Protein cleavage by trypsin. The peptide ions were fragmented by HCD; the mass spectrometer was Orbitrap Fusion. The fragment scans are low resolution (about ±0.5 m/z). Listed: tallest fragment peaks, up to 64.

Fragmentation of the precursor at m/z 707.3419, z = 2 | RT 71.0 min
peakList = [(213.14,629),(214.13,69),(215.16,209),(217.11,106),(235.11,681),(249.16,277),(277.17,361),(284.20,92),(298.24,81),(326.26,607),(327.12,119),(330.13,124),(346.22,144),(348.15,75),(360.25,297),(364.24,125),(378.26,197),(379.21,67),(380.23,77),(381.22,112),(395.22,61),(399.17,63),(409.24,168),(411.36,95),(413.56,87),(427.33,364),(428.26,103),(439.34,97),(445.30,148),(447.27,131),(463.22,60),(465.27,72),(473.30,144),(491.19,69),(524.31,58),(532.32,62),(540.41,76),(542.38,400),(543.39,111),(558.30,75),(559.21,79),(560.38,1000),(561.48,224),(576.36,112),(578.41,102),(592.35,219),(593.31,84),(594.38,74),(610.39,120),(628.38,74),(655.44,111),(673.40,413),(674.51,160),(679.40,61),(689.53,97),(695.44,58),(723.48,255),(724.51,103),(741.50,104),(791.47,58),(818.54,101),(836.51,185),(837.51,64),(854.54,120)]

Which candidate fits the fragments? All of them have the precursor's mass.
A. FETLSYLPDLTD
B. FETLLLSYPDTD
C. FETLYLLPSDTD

Option A: FETLSYLPDLTD.

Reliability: 99%
Interpreted peaks: {"y2-H2O": 217.11, "y2": 235.11, "a2": 249.16, "b2": 277.17, "y3": 348.15, "b3-H2O": 360.25, "b3": 378.26, "b3 isotope": 379.21, "y4-H2O": 445.30, "y4": 463.22, "b4-H2O": 473.30, "b4": 491.19, "y5 or b5-H2O": 560.38, "b5": 578.41, "y6-H2O": 655.44, "y6": 673.40, "y6 isotope": 674.51, "b6-H2O": 723.48, "b6-H2O isotope": 724.51, "b6": 741.50, "y7": 836.51, "b7": 854.54}